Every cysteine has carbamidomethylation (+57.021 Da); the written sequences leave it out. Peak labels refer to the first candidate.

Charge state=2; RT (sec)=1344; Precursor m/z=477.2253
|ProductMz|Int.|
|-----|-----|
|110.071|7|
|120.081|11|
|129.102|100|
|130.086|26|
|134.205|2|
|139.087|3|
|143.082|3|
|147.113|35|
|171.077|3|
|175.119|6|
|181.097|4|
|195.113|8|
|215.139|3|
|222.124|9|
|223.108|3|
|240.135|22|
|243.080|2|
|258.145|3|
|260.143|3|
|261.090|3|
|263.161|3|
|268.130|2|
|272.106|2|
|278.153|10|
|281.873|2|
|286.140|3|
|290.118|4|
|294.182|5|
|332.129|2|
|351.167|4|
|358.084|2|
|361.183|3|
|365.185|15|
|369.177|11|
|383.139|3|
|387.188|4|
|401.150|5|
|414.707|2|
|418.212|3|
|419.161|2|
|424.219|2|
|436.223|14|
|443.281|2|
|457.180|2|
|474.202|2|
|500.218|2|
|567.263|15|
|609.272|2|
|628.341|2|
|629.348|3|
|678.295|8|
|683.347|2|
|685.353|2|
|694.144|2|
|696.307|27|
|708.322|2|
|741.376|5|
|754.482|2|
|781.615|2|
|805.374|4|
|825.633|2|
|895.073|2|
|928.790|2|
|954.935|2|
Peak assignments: 147.113 y1 +K; 278.153 y2 +M; 365.185 y3 +S; 436.223 y4 +A; 567.263 y5 +M; 696.307 y6 +E; 258.145 b2 +EK; 387.188 b3 +E; 129.102 y1-H2O; 130.086 y1-NH3; 260.143 y2-H2O; 418.212 y4-H2O; 678.295 y6-H2O; 240.135 b2-H2O; 369.177 b3-H2O; 500.218 b4-H2O; 243.080 EM-H2O internal; 261.090 EM internal; 272.106 MAS-H2O internal; 290.118 MAS internal; 332.129 EMA internal; 419.161 EMAS internal
Possible sequences: {"EKEMASMK": "confident"}
Molecular formula: C38H68N10O14S2; Calculated mass: 952.4358 Da; Precursor error: +0.3 ppm; Backbone bonds with an ion: 6 of 7; Organism: Homo sapiens; Neutral mass: 952.436 Da

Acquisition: Species: Homo sapiens. The sample: clinical group: histologically normal; time: adult; material: heart; extract: basic reversed-phase peptide fractionation; method: basic reversed-phase fractionation, LTQ Orbitrap Elite; fraction: 08. The peptides come from proteins digested with trypsin. For these spectra the fragmentation method was HCD.